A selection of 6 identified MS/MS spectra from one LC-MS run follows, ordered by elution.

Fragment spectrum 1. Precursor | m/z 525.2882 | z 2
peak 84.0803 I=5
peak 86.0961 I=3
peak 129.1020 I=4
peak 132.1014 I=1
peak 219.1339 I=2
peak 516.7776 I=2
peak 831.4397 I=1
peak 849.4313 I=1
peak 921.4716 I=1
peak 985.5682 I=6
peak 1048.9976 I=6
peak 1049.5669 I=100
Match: KM[+15.9949]NEKIASL
Est. probability: 90%
Calculated monoisotopic mass: 1048.5587 Da | Error: +3.0 ppm | Backbone bonds with an ion: 3 of 8 | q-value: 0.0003
Assignments:
peak 84.0803 I=5 <immonium K-NH3>
peak 86.0961 I=3 <immonium L/I>
peak 129.1020 I=4 <unknown>
peak 132.1014 I=1 <y1>
peak 219.1339 I=2 <y2>
peak 516.7776 I=2 <parent-NH3 2+>
peak 831.4397 I=1 <b7>
peak 849.4313 I=1 <unknown>
peak 921.4716 I=1 <y8>
peak 985.5682 I=6 <unknown>
peak 1048.9976 I=6 <unknown>
peak 1049.5669 I=100 <parent>

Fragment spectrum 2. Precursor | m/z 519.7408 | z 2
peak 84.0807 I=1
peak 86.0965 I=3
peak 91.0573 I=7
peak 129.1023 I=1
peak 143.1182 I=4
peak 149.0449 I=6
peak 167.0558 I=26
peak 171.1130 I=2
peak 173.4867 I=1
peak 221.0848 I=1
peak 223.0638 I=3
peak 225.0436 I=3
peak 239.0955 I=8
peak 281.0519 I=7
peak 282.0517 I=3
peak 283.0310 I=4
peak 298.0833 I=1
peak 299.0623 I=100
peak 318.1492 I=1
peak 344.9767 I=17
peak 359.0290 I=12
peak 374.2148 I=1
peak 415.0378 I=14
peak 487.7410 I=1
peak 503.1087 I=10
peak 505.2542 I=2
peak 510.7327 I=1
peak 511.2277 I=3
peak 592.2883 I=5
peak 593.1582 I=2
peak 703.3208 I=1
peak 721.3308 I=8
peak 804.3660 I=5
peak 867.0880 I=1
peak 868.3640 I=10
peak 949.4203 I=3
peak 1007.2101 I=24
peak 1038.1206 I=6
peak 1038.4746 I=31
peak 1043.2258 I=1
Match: GLM[+15.9949]ESMRQA
Est. probability: 90%
Calculated monoisotopic mass: 1037.4634 Da | Error: +3.5 ppm | Backbone bonds with an ion: 6 of 8 | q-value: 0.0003
Assignments:
peak 84.0807 I=1 <unknown>
peak 86.0965 I=3 <immonium L/I>
peak 91.0573 I=7 <unknown>
peak 129.1023 I=1 <unknown>
peak 143.1182 I=4 <a2>
peak 149.0449 I=6 <unknown>
peak 167.0558 I=26 <unknown>
peak 171.1130 I=2 <b2>
peak 173.4867 I=1 <unknown>
peak 221.0848 I=1 <unknown>
peak 223.0638 I=3 <unknown>
peak 225.0436 I=3 <unknown>
peak 239.0955 I=8 <unknown>
peak 281.0519 I=7 <unknown>
peak 282.0517 I=3 <unknown>
peak 283.0310 I=4 <unknown>
peak 298.0833 I=1 <unknown>
peak 299.0623 I=100 <unknown>
peak 318.1492 I=1 <b3>
peak 344.9767 I=17 <unknown>
peak 359.0290 I=12 <unknown>
peak 374.2148 I=1 <y3>
peak 415.0378 I=14 <unknown>
peak 487.7410 I=1 <parent-CH4SO 2+>
peak 503.1087 I=10 <unknown>
peak 505.2542 I=2 <y4>
peak 510.7327 I=1 <parent-H2O 2+>
peak 511.2277 I=3 <parent-NH3 2+>
peak 592.2883 I=5 <y5>
peak 593.1582 I=2 <unknown>
peak 703.3208 I=1 <y6-H2O>
peak 721.3308 I=8 <y6>
peak 804.3660 I=5 <y7-CH4SO>
peak 867.0880 I=1 <unknown>
peak 868.3640 I=10 <y7>
peak 949.4203 I=3 <b8>
peak 1007.2101 I=24 <unknown>
peak 1038.1206 I=6 <unknown>
peak 1038.4746 I=31 <parent>
peak 1043.2258 I=1 <unknown>

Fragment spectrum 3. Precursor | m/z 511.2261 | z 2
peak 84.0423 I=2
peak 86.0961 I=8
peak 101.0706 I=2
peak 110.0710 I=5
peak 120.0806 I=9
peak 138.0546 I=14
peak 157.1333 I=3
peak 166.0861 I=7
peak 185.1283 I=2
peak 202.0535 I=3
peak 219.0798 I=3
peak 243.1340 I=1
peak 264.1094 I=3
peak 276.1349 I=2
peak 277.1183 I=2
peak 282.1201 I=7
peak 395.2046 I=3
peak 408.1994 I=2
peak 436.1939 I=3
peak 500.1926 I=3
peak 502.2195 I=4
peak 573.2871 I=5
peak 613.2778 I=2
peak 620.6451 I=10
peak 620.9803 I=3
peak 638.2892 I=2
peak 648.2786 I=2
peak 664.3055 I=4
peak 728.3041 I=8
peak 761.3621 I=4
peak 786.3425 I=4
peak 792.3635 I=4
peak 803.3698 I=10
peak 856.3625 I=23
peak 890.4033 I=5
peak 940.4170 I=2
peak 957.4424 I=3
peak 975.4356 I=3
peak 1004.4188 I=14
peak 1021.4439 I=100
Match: AM[+15.9949]SGHIDQF
Est. probability: 99%
Calculated monoisotopic mass: 1020.4335 Da | Error: +4.1 ppm | Backbone bonds with an ion: 5 of 8 | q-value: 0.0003
Assignments:
peak 84.0423 I=2 <unknown>
peak 86.0961 I=8 <immonium L/I>
peak 101.0706 I=2 <immonium Q>
peak 110.0710 I=5 <immonium H>
peak 120.0806 I=9 <immonium F>
peak 138.0546 I=14 <unknown>
peak 157.1333 I=3 <unknown>
peak 166.0861 I=7 <y1>
peak 185.1283 I=2 <unknown>
peak 202.0535 I=3 <unknown>
peak 219.0798 I=3 <b2>
peak 243.1340 I=1 <unknown>
peak 264.1094 I=3 <internal-SGH-H2O>
peak 276.1349 I=2 <y2-H2O>
peak 277.1183 I=2 <y2-NH3>
peak 282.1201 I=7 <internal-SGH>
peak 395.2046 I=3 <internal-SGHI>
peak 408.1994 I=2 <unknown>
peak 436.1939 I=3 <b5-CH4SO>
peak 500.1926 I=3 <b5>
peak 502.2195 I=4 <parent-H2O 2+>
peak 573.2871 I=5 <unknown>
peak 613.2778 I=2 <b6>
peak 620.6451 I=10 <unknown>
peak 620.9803 I=3 <unknown>
peak 638.2892 I=2 <unknown>
peak 648.2786 I=2 <unknown>
peak 664.3055 I=4 <b7-CH4SO>
peak 728.3041 I=8 <b7>
peak 761.3621 I=4 <unknown>
peak 786.3425 I=4 <y7-NH3>
peak 792.3635 I=4 <b8-CH4SO>
peak 803.3698 I=10 <y7>
peak 856.3625 I=23 <b8>
peak 890.4033 I=5 <unknown>
peak 940.4170 I=2 <unknown>
peak 957.4424 I=3 <unknown>
peak 975.4356 I=3 <unknown>
peak 1004.4188 I=14 <unknown>
peak 1021.4439 I=100 <parent>

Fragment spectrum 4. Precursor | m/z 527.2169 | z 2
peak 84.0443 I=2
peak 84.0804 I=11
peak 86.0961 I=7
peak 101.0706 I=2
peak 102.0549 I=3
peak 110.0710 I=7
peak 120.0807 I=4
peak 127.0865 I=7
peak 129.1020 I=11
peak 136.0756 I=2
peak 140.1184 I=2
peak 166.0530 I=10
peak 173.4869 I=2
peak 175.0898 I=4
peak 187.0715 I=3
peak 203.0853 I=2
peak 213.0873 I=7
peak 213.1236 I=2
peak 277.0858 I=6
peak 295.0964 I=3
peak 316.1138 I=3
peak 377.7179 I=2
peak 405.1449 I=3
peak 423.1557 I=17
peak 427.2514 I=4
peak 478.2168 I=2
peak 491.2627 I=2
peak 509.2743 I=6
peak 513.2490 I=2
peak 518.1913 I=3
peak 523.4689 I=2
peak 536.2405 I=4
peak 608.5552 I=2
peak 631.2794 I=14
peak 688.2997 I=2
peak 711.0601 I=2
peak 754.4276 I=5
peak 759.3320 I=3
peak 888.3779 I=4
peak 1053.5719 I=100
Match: AMGEEIGAEM[+15.9949]
Est. probability: 99%
Calculated monoisotopic mass: 1052.4154 Da | Error: +3.6 ppm | Backbone bonds with an ion: 6 of 9 | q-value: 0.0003
Assignments:
peak 84.0443 I=2 <immonium E-H2O>
peak 84.0804 I=11 <unknown>
peak 86.0961 I=7 <immonium L/I>
peak 101.0706 I=2 <unknown>
peak 102.0549 I=3 <immonium E>
peak 110.0710 I=7 <unknown>
peak 120.0807 I=4 <unknown>
peak 127.0865 I=7 <unknown>
peak 129.1020 I=11 <unknown>
peak 136.0756 I=2 <unknown>
peak 140.1184 I=2 <unknown>
peak 166.0530 I=10 <y1>
peak 173.4869 I=2 <unknown>
peak 175.0898 I=4 <a2>
peak 187.0715 I=3 <unknown>
peak 203.0853 I=2 <b2>
peak 213.0873 I=7 <unknown>
peak 213.1236 I=2 <unknown>
peak 277.0858 I=6 <y2-H2O>
peak 295.0964 I=3 <y2>
peak 316.1138 I=3 <internal-GEE>
peak 377.7179 I=2 <unknown>
peak 405.1449 I=3 <y4-H2O>
peak 423.1557 I=17 <y4>
peak 427.2514 I=4 <unknown>
peak 478.2168 I=2 <unknown>
peak 491.2627 I=2 <unknown>
peak 509.2743 I=6 <unknown>
peak 513.2490 I=2 <unknown>
peak 518.1913 I=3 <b5>
peak 523.4689 I=2 <unknown>
peak 536.2405 I=4 <y5>
peak 608.5552 I=2 <unknown>
peak 631.2794 I=14 <b6>
peak 688.2997 I=2 <b7>
peak 711.0601 I=2 <unknown>
peak 754.4276 I=5 <unknown>
peak 759.3320 I=3 <b8>
peak 888.3779 I=4 <b9>
peak 1053.5719 I=100 <unknown>

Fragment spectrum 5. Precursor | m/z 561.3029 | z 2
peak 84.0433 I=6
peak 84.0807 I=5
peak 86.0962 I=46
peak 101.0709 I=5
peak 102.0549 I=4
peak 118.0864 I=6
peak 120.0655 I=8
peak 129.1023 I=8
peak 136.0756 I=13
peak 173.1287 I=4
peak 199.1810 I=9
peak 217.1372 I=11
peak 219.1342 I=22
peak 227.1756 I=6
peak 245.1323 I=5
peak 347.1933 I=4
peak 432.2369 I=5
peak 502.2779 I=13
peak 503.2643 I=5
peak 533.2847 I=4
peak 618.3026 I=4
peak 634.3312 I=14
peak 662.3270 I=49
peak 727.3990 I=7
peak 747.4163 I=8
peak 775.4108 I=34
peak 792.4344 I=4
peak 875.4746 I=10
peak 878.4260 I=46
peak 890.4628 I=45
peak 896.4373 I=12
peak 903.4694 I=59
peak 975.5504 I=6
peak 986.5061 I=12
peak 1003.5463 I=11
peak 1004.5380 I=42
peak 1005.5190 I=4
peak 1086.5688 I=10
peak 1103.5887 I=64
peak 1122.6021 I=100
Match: RFQTEIQTV
Est. probability: 99%
Calculated monoisotopic mass: 1120.5877 Da | Error: +3.2 ppm | Backbone bonds with an ion: 6 of 8 | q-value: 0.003
Assignments:
peak 84.0433 I=6 <immonium E-H2O>
peak 84.0807 I=5 <unknown>
peak 86.0962 I=46 <immonium L/I>
peak 101.0709 I=5 <immonium Q>
peak 102.0549 I=4 <immonium E>
peak 118.0864 I=6 <y1>
peak 120.0655 I=8 <unknown>
peak 129.1023 I=8 <unknown>
peak 136.0756 I=13 <unknown>
peak 173.1287 I=4 <unknown>
peak 199.1810 I=9 <unknown>
peak 217.1372 I=11 <unknown>
peak 219.1342 I=22 <y2>
peak 227.1756 I=6 <unknown>
peak 245.1323 I=5 <unknown>
peak 347.1933 I=4 <y3>
peak 432.2369 I=5 <b3>
peak 502.2779 I=13 <unknown>
peak 503.2643 I=5 <unknown>
peak 533.2847 I=4 <b4>
peak 618.3026 I=4 <unknown>
peak 634.3312 I=14 <a5>
peak 662.3270 I=49 <b5>
peak 727.3990 I=7 <unknown>
peak 747.4163 I=8 <a6>
peak 775.4108 I=34 <b6>
peak 792.4344 I=4 <unknown>
peak 875.4746 I=10 <a7>
peak 878.4260 I=46 <unknown>
peak 890.4628 I=45 <unknown>
peak 896.4373 I=12 <unknown>
peak 903.4694 I=59 <b7>
peak 975.5504 I=6 <unknown>
peak 986.5061 I=12 <b8-H2O>
peak 1003.5463 I=11 <unknown>
peak 1004.5380 I=42 <unknown>
peak 1005.5190 I=4 <unknown>
peak 1086.5688 I=10 <unknown>
peak 1103.5887 I=64 <unknown>
peak 1122.6021 I=100 <unknown>

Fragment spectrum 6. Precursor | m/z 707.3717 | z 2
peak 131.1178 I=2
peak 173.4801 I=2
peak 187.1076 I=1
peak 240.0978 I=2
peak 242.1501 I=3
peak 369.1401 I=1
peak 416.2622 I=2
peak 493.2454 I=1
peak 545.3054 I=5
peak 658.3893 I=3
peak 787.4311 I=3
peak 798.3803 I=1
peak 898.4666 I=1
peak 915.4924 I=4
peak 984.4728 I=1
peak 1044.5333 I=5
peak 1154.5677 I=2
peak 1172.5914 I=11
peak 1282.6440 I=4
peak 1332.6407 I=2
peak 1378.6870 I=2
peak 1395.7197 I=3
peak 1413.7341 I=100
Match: LQQEQEIEQRL
Est. probability: 99%
Calculated monoisotopic mass: 1412.7260 Da | Error: +2.0 ppm | Backbone bonds with an ion: 8 of 10 | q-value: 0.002
Assignments:
peak 131.1178 I=2 <unknown>
peak 173.4801 I=2 <unknown>
peak 187.1076 I=1 <unknown>
peak 240.0978 I=2 <unknown>
peak 242.1501 I=3 <b2>
peak 369.1401 I=1 <unknown>
peak 416.2622 I=2 <y3>
peak 493.2454 I=1 <unknown>
peak 545.3054 I=5 <y4>
peak 658.3893 I=3 <y5>
peak 787.4311 I=3 <y6>
peak 798.3803 I=1 <unknown>
peak 898.4666 I=1 <y7-NH3>
peak 915.4924 I=4 <y7>
peak 984.4728 I=1 <unknown>
peak 1044.5333 I=5 <y8>
peak 1154.5677 I=2 <unknown>
peak 1172.5914 I=11 <y9>
peak 1282.6440 I=4 <b10>
peak 1332.6407 I=2 <unknown>
peak 1378.6870 I=2 <unknown>
peak 1395.7197 I=3 <unknown>
peak 1413.7341 I=100 <parent>

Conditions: Sample from Homo sapiens. Recorded for this sample: run type: fraction series; strain: SK-N-MC expressing HLA-A*02:01; material: cells; health: Ewing sarcoma; treatment: untreated; extract: HLA class I peptides (bb7.2 immunoprecipitation); fraction: 7. No digest: the peptides were measured without adding a protease. Analysis was carried out on Orbitrap Fusion.